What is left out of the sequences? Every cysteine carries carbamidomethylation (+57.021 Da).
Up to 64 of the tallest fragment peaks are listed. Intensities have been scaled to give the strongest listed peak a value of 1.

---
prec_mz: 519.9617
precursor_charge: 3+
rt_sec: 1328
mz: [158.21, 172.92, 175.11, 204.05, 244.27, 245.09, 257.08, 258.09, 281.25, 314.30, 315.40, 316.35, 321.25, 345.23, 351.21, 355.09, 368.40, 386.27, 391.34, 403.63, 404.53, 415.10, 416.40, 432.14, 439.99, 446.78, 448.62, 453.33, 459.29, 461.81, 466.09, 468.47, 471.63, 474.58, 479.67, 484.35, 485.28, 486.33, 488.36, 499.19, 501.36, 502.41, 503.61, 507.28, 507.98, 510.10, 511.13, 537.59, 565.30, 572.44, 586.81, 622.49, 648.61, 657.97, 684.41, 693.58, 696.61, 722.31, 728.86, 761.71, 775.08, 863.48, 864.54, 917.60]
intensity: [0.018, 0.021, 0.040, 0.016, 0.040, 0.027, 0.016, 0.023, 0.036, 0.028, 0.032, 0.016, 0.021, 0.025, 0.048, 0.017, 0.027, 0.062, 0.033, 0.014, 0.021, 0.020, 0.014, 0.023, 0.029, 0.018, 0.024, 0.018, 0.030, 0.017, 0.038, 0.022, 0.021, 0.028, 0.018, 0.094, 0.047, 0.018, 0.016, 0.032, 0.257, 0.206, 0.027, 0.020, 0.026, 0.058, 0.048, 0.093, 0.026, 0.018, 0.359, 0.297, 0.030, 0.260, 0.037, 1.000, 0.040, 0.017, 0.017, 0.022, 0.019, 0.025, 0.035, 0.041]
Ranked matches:
  TAAAAVRPTASSSVLR, 0.99
Modified residues: none
Chemical formula: C65H116N22O22
Calculated monoisotopic mass: 1556.8635 Da
Observed mass: 1556.863 Da
Order not shown by the fragments: T1-A2, P8-L15
Peaks accounted for:
| m/z | ion |
|---|---|
| 175.11 | y1 |
| 244.27 | b3 |
| 315.40 | b4 |
| 386.27 | b5 |
| 459.29 | y9^2 |
| 537.59 | y10^2 |
| 622.49 | y12^2 |
| 657.97 | y13^2 |
| 693.58 | y14^2 |
| 917.60 | y9 |

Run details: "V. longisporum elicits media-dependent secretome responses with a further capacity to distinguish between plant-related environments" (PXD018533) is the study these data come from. The sample was prepared from Verticillium longisporum. Sample conditions: strain: Vl43; material: culture supernatant (exoproteome); medium: simulated xylem medium; time: 4 days in test medium after 4 days pre-culture. The proteins had been digested by trypsin. MS2 spectra: CID, acquired on LTQ Orbitrap Velos. Fragment masses are of low resolution, good to about 0.5 m/z.